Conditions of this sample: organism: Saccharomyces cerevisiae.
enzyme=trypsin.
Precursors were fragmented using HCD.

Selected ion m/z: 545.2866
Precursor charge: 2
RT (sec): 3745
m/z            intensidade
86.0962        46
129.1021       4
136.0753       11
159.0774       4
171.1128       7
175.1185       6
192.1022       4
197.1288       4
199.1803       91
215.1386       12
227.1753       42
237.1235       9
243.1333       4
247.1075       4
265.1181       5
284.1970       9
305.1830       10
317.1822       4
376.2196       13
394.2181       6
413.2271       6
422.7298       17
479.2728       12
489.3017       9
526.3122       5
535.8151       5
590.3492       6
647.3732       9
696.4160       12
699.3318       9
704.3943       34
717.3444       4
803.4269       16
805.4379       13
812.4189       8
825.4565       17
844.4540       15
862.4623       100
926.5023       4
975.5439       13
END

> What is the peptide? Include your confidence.
YTEGLLTHR
Assignment confidence: secure

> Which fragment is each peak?
immonium L/I at 86.0962, y7 at 825.4565, y6 at 696.4160, immonium Y at 136.0753, int. GLL at 284.1970, a2 at 237.1235, y1 at 175.1185, y3 at 413.2271, y4 at 526.3122, b2 at 265.1181, y8 at 926.5023, b2-H2O at 247.1075

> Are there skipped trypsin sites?
It has none.

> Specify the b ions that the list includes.
b2.

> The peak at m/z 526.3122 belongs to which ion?
The peak at m/z 526.3122 comes from y4, that is, the last 4 residues (LTHR), charge 1+.